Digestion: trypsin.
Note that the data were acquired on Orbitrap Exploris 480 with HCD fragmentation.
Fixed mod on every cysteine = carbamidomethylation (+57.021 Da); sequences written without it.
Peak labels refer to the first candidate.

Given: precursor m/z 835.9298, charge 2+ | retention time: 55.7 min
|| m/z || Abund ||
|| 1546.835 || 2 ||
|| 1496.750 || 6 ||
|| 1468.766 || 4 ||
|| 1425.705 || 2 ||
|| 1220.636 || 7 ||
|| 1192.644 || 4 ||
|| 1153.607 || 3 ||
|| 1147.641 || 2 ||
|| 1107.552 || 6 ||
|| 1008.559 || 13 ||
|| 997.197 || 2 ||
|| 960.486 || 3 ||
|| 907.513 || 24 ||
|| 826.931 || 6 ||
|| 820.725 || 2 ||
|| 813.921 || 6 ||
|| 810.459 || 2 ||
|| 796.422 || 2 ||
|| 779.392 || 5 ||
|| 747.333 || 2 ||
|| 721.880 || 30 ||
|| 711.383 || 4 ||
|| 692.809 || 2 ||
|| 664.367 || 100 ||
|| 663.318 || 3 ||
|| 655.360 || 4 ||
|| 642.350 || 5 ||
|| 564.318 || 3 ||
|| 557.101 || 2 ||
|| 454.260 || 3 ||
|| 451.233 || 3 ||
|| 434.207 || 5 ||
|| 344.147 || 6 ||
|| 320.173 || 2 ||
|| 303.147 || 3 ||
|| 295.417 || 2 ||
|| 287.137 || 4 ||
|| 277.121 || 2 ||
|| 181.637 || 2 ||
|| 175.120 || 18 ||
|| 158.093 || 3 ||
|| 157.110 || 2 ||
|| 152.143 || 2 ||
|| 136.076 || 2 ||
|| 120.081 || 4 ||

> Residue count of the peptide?
Residue count: 13.

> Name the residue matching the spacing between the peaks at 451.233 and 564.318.
The observed gap, 113.085, agrees with the residue mass of leucine or isoleucine (L/I), 113.084.

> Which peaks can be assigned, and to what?
664.367 = y10²⁺ | 721.880 = y11²⁺ | 907.513 = y7 | 175.120 = y1 | 1008.559 = y8 | 1220.636 = b10 | 1107.552 = b9 | 344.147 = b3 | 1496.750 = b12 | 826.931 = precursor-H2O²⁺ | 434.207 = y3-NH3 | 779.392 = y12²⁺ | 120.081 = F immonium | 711.383 = y5 | 1192.644 = a10 | 287.137 = y2-NH3 | 655.360 = y10-H2O²⁺ | 1468.766 = a12 | 158.093 = y1-NH3 | 451.233 = y3 | 454.260 = y7²⁺ | 960.486 = b8 | 663.318 = b5 | 564.318 = y4 | 747.333 = b6-NH3 | 810.459 = y6 | 136.076 = Y immonium | 277.121 = int FE | 1147.641 = y9-NH3 | 320.173 = int YR | 157.110 = y1-H2O

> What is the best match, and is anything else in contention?
1) LDDYRTPVFIFER (confidence 0.99)

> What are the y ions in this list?
y1, y3, y4, y5, y6, y7, y8, y10, y11 and y12.

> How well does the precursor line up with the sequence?
The m/z should be 835.9305 in theory, so the error is -0.8 ppm.

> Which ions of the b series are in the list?
b3, b5, b8, b9, b10 and b12.

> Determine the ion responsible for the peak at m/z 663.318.
The peak at m/z 663.318 comes from b5, that is, the first 5 residues (LDDYR), charge 1+.